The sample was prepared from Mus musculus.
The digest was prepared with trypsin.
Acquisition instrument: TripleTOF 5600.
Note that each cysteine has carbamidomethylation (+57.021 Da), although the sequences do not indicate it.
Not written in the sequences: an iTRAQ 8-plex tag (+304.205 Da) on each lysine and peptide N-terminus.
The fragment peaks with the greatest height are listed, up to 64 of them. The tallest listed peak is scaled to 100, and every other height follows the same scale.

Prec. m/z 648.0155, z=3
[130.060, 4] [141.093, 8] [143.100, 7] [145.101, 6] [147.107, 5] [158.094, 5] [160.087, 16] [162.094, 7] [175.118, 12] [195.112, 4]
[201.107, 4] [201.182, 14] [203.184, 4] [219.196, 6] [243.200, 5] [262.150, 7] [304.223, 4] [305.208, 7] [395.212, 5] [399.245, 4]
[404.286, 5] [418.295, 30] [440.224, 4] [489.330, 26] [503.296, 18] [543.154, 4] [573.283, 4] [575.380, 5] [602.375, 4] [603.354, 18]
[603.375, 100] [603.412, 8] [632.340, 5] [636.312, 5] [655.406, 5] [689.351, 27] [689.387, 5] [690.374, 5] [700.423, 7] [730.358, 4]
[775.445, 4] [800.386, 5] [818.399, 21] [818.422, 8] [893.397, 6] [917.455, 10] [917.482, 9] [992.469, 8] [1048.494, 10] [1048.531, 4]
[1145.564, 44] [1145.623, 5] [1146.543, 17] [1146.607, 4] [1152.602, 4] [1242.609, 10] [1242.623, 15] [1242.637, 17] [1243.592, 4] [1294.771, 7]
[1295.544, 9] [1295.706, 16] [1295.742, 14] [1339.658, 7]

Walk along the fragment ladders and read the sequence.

Precursor m/z = 648.0155, charge = 3+, neutral mass = 1941.025 Da.

y series from the C-terminal end, starting value H2O + H+ (19.018):
y1 175.118: +156.100 = R
y2 262.150: +87.032 = S
y? 503.296: +241.146 = a gap consistent with L/I + Q
y? 632.340: +129.044 = E
y? 689.351: +57.011 = G
y? 818.399: +129.048 = E
y? 917.482: +99.083 = V
y? 1145.564: +228.082 = a gap consistent with M + P, or N + N
y? 1242.609: +97.045 = P
y? 1339.658: +97.049 = P
Taking the last y ion from MH+ leaves 602.37 = residues left unassigned

b series, N-terminal end first, starting from the mass of a proton (1.007):
b1 418.295: +417.288 = L/I with the terminal +304.21
b2 489.330: +71.035 = A
b3 603.375: +114.045 = N
b4 700.423: +97.048 = P

Partial sequence: LANPP<228.082>VEGE<241.146>SR. L stands for leucine or isoleucine, which have the same mass.

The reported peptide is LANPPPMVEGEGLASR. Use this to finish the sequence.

PM accounts for the 228.082 gap (calc. 228.093).
GLA accounts for the 241.146 gap (calc. 241.143).
The whole peptide comes to 1941.030 Da, against 1941.025 measured.

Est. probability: 99%
Interpreted peaks: 158.094 = y1-NH3 | 175.118 = y1 | 195.112 = internal PP | 262.150 = y2 | 418.295 = b1 | 489.330 = b2 | 503.296 = y5 | 573.283 = y11++ | 575.380 = a3 | 603.375 = b3 | 632.340 = y6 | 689.351 = y7 | 700.423 = b4 | 800.386 = y8-H2O | 818.399 = y8 | 917.482 = y9 | 1048.494 = y10 | 1145.564 = y11 | 1242.609 = y12 | 1339.658 = y13